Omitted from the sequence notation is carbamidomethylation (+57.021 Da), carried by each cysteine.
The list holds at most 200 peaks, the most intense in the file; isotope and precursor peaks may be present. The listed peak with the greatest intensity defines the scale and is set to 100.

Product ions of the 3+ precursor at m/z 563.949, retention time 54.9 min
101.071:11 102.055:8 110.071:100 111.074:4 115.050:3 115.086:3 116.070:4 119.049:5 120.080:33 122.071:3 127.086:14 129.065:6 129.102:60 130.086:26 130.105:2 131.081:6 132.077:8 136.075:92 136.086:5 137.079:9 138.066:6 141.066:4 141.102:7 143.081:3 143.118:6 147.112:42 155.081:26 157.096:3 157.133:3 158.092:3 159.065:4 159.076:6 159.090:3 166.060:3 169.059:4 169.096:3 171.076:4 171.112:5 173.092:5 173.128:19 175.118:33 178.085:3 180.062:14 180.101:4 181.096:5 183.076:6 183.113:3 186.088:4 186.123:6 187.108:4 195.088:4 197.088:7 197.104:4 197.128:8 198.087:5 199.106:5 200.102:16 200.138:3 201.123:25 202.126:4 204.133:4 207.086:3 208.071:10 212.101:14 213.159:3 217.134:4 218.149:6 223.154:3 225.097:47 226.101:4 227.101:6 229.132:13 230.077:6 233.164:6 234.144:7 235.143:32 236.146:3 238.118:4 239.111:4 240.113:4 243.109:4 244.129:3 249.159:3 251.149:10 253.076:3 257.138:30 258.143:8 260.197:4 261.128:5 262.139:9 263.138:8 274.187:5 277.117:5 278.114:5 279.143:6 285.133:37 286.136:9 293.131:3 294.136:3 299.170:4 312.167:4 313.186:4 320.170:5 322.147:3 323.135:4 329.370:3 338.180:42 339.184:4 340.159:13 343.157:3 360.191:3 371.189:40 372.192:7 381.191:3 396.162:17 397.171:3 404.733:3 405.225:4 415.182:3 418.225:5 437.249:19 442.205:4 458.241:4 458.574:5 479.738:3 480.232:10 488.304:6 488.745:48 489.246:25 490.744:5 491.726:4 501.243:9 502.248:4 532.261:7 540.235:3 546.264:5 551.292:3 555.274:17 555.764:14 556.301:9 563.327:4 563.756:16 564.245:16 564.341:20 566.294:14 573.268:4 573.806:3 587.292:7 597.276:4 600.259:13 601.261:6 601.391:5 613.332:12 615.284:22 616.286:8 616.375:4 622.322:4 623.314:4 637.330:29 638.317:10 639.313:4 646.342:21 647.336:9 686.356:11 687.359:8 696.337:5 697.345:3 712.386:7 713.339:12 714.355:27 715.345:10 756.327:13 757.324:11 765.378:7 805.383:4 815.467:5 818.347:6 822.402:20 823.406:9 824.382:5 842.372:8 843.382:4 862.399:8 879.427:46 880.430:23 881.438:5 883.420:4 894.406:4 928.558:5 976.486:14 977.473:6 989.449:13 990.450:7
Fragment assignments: 175.118 (y1) | 274.187 (y2) | 437.249 (y3) | 566.294 (y4) | 637.330 (y5) | 765.378 (y6) | 822.402 (y7) | 879.427 (y8) | 976.486 (y9) | 488.745 (y9^2) | 225.097 (b2) | 338.180 (b3) | 501.243 (b4) | 615.284 (b6) | 714.355 (b7) | 158.092 (y1-NH3) | 805.383 (y7-NH3) | 862.399 (y8-NH3) | 479.738 (y9-H2O^2) | 480.232 (y9-NH3^2) | 207.086 (b2-H2O) | 320.170 (b3-H2O) | 597.276 (b6-H2O) | 696.337 (b7-H2O) | 197.104 (a2) | 587.292 (a6) | 686.356 (a7) | 212.101 (int PGG) | 243.109 (int GGQ) | 278.114 (int YGG) | 340.159 (int PGGQ) | 540.235 (int PGGQAE) | 101.071 (immonium Q) | 102.055 (immonium E) | 110.071 (immonium H) | 136.075 (immonium Y) | 111.074 (immonium H iso1) | 137.079 (immonium Y iso1) | 226.101 (b2 iso1) | 339.184 (b3 iso1) | 489.246 (y9^2 iso1) | 502.248 (b4 iso1) | 616.286 (b6 iso1) | 687.359 (a7 iso1) | 697.345 (b7-H2O iso1) | 823.406 (y7 iso1) | 880.430 (y8 iso1) | 881.438 (y8 iso2)
Shortlist: {"SHLYGGVPGGQAEYVR": "99%"}
Elemental formula: C75H112N22O23 | Measured neutral mass: 1688.825 Da | Cleavage: one end was not made by the enzyme | Order not fixed by the main ion series: S1-H2

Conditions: The protease used was trypsin. How were the spectra acquired? On Q Exactive, using HCD.